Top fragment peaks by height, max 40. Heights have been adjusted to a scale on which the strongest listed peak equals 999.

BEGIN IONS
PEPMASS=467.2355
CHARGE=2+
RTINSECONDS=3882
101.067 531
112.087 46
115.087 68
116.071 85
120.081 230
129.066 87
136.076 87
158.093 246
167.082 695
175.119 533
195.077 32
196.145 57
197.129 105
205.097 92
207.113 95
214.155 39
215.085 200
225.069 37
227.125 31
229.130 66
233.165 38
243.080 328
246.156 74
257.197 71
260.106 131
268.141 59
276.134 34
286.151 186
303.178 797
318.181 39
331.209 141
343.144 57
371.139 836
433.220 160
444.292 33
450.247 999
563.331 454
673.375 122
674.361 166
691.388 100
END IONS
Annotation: 450.247 y4+; 371.139 b3+; 303.178 y3+; 175.119 y1+; 563.331 y5+; 243.080 b2+; 158.093 y1-NH3+; 120.081 imm(F); 215.085 a2+; 286.151 y3-NH3+; 674.361 y6-NH3+; 433.220 y4-NH3+; 260.106 MQ internal; 691.388 y6+; 205.097 FG internal; 129.066 GA internal; 246.156 y2+; 229.130 y2-NH3+; 343.144 a3+; 112.087 imm(R-NH3); 318.181 LFG internal; 225.069 b2-H2O+; 276.134 FGA internal
Best match: [Gln->pyro-Glu]-QMQLFGAR (confidence 99%)
Modifications: cyclisation to pyroglutamate on the N-terminus; Chemical formula: C41H64N12O11S; Theoretical neutral mass: 932.4538 Da; Precursor mass error: +2.8 ppm; Intensity explained: 72%; Cleavages seen: 6 of 7; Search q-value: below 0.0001; Observed mass: 932.456 Da

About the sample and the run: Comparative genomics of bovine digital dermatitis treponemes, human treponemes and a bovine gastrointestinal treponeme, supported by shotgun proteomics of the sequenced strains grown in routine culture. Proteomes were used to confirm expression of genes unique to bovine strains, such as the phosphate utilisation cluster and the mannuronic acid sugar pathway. Conditions of this sample: material: cell pellet. The peptides result from digestion with trypsin. Tandem mass spectra were obtained on Q Exactive.